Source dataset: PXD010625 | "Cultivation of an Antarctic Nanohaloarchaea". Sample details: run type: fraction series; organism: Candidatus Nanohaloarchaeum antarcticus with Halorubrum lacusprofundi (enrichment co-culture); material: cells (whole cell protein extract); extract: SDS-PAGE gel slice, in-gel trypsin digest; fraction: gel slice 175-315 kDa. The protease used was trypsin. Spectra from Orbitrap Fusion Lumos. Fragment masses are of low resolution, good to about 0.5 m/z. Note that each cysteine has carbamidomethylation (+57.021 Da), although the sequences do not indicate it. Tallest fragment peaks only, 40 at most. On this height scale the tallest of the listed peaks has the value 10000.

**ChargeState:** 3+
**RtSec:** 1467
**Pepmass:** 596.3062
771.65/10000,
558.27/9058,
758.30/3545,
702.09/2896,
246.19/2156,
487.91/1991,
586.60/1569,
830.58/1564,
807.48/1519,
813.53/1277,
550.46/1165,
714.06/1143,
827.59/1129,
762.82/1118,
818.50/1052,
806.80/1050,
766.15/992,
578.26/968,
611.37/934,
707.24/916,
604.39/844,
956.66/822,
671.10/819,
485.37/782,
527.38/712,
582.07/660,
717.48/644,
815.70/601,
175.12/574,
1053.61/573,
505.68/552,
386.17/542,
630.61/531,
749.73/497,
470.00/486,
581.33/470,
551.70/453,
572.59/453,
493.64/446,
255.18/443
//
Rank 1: DRLPESDRTISAAEAR 99%
Chemical formula: C72H123N25O28
Monoisotopic mass: 1785.8969 Da
Precursor error: -0.1 ppm
Intensity explained: 69%
Bond coverage: 11 of 15
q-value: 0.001
Observed mass: 1785.897 Da
Order taken from the database: P4-E5, S6-D7, S11-A13
Fragment assignments: 175.12 is y1, 246.19 is y2, 255.18 is b2-NH3, 485.37 is b8 2+, 487.91 is y9 2+, 558.27 is y15 3+, 604.39 is y6, 611.37 is b5, 702.09 is y13 2+, 707.24 is b13 2+, 717.48 is y7, 758.30 is y14 2+, 771.65 is b14 2+, 806.80 is b15 2+, 813.53 is b7, 818.50 is y8, 827.59 is y15-H2O 2+, 1053.61 is b9-NH3